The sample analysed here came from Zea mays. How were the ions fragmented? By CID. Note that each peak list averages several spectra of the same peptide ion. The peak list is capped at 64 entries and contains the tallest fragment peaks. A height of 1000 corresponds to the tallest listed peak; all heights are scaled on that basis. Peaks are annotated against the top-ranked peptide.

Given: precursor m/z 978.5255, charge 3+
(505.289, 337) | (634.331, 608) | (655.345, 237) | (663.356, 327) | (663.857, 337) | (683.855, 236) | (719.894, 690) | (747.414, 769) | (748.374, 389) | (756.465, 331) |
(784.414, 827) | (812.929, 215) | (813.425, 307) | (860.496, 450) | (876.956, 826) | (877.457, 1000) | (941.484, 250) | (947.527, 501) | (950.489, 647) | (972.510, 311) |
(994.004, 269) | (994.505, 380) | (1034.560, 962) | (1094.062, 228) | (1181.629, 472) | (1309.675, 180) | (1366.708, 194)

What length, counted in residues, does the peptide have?
Length: 27 residues.

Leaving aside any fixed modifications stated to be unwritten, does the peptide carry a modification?
No modification to report.

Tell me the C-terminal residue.
Lysine (K).

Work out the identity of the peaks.
  505.289 y5
  634.331 y6
  747.414 y7
  860.496 y8
  947.527 y9
  1034.560 y10
  1309.675 y12
  655.345 y12^2
  1366.708 y13
  683.855 y13^2
  748.374 y14^2
  756.465 b6
  663.356 b12^2
  719.894 b13^2
  784.414 b14^2
  812.929 b15^2
  876.956 b16^2
  950.489 b17^2
  994.004 b18^2
  1094.062 b20^2
  941.484 b17-H2O^2
  972.510 precursor-H2O^3
  663.857 b12^2 13C
  813.425 b15^2 13C
  877.457 b16^2 13C
  994.505 b18^2 13C

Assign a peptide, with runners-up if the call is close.
LPLYLRPDVNSGIEGQFSSLIESTVAK [0.99]

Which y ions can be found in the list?
y5, y6, y7, y8, y9, y10, y12, y13 and y14.